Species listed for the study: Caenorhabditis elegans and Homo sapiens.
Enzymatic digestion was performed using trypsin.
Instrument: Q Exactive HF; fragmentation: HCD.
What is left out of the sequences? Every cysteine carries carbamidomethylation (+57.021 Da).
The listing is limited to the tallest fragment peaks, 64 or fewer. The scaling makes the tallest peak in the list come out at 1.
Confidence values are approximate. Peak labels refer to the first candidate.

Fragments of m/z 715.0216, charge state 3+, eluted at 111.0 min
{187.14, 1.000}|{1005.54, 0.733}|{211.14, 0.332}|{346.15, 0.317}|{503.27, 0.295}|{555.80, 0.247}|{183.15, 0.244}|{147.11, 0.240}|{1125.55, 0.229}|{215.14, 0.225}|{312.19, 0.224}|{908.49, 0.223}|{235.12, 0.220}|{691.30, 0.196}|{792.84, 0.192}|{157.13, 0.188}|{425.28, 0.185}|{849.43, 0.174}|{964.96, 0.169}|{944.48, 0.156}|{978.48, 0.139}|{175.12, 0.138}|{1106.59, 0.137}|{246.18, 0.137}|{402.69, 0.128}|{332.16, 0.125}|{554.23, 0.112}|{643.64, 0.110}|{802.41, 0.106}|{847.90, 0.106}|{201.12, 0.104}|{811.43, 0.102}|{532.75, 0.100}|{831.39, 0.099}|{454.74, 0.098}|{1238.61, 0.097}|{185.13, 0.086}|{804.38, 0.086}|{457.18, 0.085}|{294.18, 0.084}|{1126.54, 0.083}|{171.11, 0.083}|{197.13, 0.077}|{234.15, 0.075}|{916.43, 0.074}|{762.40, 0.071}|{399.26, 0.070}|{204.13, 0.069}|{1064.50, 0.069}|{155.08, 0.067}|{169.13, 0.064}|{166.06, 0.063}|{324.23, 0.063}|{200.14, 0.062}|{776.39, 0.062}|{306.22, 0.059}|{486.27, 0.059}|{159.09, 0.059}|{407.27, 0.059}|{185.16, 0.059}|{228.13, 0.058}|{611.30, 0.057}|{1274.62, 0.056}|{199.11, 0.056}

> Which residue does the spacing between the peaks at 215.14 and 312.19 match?
A gap of 97.05 fits proline (P), residue mass 97.05.

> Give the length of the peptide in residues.
The peptide is 19 residues long.

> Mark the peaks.
147.11 y1, 187.14 a2, 197.13 b2-H2O, 215.14 b2, 246.18 y2, 294.18 b3-H2O, 312.19 b3, 457.18 internal HDGF, 554.23 internal PHDGF, 611.30 y11-NH3^2+, 643.64 y17^3+, 762.40 y7, 847.90 y15^2+, 849.43 y8, 916.43 y16^2+, 964.96 y17^2+, 978.48 y9, 1125.55 y10, 1238.61 y11

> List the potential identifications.
TIPHDGFHLFESTSNDVVK (firm, 99%)
Likely interfering peptide: LPITPPPGIAGPDGK, 2+, precursor 715.41. Ions: 204.13 y2, 211.14 b2, 324.23 b3, 425.28 b4, 811.43 y9, 908.49 y10, 1005.54 y11